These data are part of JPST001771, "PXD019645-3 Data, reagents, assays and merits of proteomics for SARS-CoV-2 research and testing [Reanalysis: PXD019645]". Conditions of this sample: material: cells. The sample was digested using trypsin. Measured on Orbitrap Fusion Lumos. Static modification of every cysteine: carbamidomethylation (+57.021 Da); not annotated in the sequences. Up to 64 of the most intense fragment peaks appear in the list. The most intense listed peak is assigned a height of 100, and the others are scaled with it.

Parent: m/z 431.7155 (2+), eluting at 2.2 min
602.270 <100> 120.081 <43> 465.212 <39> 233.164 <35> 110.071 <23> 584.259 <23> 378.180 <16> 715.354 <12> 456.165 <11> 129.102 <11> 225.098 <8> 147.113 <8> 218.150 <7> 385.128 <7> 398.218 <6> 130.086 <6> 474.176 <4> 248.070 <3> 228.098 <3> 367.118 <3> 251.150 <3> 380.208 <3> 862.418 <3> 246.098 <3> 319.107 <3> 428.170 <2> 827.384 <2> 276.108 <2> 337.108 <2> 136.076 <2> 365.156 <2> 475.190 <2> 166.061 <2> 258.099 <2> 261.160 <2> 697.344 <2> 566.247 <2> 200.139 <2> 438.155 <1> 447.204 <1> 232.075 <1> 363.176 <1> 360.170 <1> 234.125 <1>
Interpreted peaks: y1 +K = 147.113, y2 +A = 218.150, y3 +C = 378.180, y4 +S = 465.212, y5 +H = 602.270, y6 +I = 715.354, b2 +FI = 261.160, b3 +H = 398.218, y1-H2O = 129.102, y1-NH3 = 130.086, y2-H2O = 200.139, y3-H2O = 360.170, y4-H2O = 447.204, y5-H2O = 584.259, y6-H2O = 697.344, b3-H2O = 380.208, b4-H2O++ = 234.125, a2 = 233.164, p = 862.418, int HS = 225.098, int CA = 232.075, int SC = 248.070, int IH = 251.150, int SCA = 319.107, int HSC-H2O = 367.118, int HSC = 385.128, int HSCA = 456.165, imm. H = 110.071, imm. F = 120.081
Top candidate: FIHSCAK (confidence 0.99)
Modifications: only the fixed ones; Mass error: -0.3 ppm; Matched intensity: 92%; Stretches of unproven order: none